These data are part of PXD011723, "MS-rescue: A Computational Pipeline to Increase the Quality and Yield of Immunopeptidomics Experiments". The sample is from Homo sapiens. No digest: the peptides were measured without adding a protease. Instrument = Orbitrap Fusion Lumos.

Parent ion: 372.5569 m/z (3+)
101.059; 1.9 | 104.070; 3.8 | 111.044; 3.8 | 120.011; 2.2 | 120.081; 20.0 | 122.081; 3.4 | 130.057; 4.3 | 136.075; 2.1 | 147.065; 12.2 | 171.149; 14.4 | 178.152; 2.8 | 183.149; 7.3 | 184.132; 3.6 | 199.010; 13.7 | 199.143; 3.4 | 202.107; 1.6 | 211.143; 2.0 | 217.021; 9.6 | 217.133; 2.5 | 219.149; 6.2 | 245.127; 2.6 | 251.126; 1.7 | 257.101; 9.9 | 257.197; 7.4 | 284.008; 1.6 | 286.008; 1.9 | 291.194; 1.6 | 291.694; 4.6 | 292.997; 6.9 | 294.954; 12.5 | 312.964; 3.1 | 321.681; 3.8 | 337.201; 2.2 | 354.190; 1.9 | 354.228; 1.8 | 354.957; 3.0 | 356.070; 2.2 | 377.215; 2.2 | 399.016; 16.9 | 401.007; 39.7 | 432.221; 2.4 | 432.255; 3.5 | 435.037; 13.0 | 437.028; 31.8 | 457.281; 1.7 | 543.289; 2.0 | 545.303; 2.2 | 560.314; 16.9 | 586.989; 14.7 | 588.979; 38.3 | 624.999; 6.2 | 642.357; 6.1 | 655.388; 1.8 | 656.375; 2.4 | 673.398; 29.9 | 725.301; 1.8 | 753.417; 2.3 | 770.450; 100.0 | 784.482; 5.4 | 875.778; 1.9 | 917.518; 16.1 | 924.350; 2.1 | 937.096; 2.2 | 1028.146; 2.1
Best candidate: VVFPLQREK
Estimated probability: 0.99
Alternative assignments: none
PTMs: none | Calculated monoisotopic mass: 1114.6499 Da | Precursor mass error: -0.9 ppm | Share of listed intensity explained: 39% | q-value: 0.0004 | Protein match: DNA polymerase theta (POLQ, O75417) | Taxon: Homo sapiens | Residues the ladder does not order: R7-K9
Peak assignments: y6 (770.450); y5 (673.398); F immonium (120.081); y4 (560.314); y7 (917.518); a2 (171.149); y3 (432.255); b2 (199.143); y5-NH3 (656.375); y6-NH3 (753.417); y6-NH3²⁺ (377.215); y5²⁺ (337.201); y4-NH3 (543.289); y5-H2O (655.388); internal VFPL (457.281)